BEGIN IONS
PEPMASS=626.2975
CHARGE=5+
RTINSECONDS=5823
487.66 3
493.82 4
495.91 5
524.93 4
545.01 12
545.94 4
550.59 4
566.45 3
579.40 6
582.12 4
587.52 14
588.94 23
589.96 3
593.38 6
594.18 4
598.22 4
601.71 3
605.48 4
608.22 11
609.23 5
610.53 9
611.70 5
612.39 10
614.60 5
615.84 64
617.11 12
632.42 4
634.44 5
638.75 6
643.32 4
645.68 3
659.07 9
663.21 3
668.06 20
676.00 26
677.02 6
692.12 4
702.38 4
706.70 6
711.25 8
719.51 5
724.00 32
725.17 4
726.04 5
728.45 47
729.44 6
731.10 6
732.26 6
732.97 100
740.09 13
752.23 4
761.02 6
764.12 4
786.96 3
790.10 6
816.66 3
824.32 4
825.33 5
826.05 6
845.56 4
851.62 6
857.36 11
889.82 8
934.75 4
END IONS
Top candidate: AESGDVPVYHHTGAVEQSSSVDGDETLGRK
Match confidence: 99%
Chemical formula: C130H203N39O51
Theoretical neutral mass: 3126.4490 Da
Error: +0.7 ppm
Matched intensity: 14%
Protein: PTS system, fructose-specific IIC component (SAMN02745229_00588, A0A1M5TQ28)
Location: 264-293
Taxon: Butyrivibrio fibrisolvens
Stretches of unproven order: A1-T12, G13-A14, V15-E16, Q17-S19, S20-K30
Peak identities: 588.94 -> y11(2+); 612.39 -> y18(3+); 676.00 -> b13(2+) or y13(2+); 711.25 -> b14(2+); 740.09 -> y14(2+); 857.36 -> y24(3+) or y8-H2O

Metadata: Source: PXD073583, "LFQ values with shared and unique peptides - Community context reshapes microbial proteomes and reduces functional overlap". Sample details: medium: YCFA medium. Cleavage enzyme: trypsin. Ion dissociation was performed by CID. Fragment tolerance: 0.5 m/z.